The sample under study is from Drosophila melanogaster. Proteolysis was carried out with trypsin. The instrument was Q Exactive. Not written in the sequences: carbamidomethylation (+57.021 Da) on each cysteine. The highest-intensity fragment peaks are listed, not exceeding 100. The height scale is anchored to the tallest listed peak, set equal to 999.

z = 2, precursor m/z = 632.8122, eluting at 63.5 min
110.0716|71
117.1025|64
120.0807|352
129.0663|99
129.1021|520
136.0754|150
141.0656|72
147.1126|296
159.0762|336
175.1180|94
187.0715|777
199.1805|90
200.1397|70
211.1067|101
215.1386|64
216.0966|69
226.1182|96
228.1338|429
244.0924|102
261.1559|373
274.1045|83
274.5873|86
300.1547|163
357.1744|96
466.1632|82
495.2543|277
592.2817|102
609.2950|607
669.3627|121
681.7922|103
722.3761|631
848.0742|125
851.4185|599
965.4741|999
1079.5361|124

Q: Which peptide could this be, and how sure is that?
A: DALNELNSFNK
Reliability: firm, 99%
Also possible: nothing close

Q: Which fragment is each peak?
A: 120.0807 -> imm(F), 129.1021 -> y1-H2O+, 147.1126 -> y1+, 159.0762 -> a2+, 187.0715 -> b2+, 200.1397 -> int. LN-CO, 216.0966 -> int. NE-CO, 228.1338 -> int. LN, 244.0924 -> int. NE, 261.1559 -> y2+, 300.1547 -> b3+, 357.1744 -> int. LNE, 495.2543 -> y4+, 592.2817 -> y5-NH3+, 609.2950 -> y5+, 722.3761 -> y6+, 851.4185 -> y7+, 965.4741 -> y8+